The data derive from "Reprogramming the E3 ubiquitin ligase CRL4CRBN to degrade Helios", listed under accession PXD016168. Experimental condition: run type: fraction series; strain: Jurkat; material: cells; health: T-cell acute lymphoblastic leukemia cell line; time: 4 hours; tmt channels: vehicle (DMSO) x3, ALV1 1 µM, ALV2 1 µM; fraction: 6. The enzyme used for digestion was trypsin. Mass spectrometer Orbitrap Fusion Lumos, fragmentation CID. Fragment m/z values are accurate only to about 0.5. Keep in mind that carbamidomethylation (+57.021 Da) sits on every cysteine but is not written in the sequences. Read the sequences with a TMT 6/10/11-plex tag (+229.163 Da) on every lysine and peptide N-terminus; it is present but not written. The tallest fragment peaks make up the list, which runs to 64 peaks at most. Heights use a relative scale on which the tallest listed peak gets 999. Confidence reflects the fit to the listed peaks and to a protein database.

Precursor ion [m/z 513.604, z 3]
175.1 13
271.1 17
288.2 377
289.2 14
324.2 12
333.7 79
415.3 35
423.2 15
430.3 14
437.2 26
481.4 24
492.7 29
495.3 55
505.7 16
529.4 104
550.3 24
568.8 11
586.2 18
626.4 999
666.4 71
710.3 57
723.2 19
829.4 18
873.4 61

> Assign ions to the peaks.
y1 +R at 175.1, y2 +L at 288.2, y4 +FD at 550.3, y5 +C at 710.3, y6 +Y at 873.4, y6^2 at 437.2, b2 +SL at 430.3, b3 +V at 529.4, b4 +H at 666.4, b4^2 at 333.7, b5^2 +Y at 415.3, b6^2 +C at 495.3, b8^2 +FD at 626.4

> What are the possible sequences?
SLVHYCFDLR
Certainty: 0.99
Not ruled out: -

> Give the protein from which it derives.
Replication factor C subunit 1 (RFC1, P35251), residues 762 to 771.

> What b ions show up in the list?
b2, b3, b4, b5, b6 and b8.

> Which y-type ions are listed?
y1, y2, y4, y5 and y6.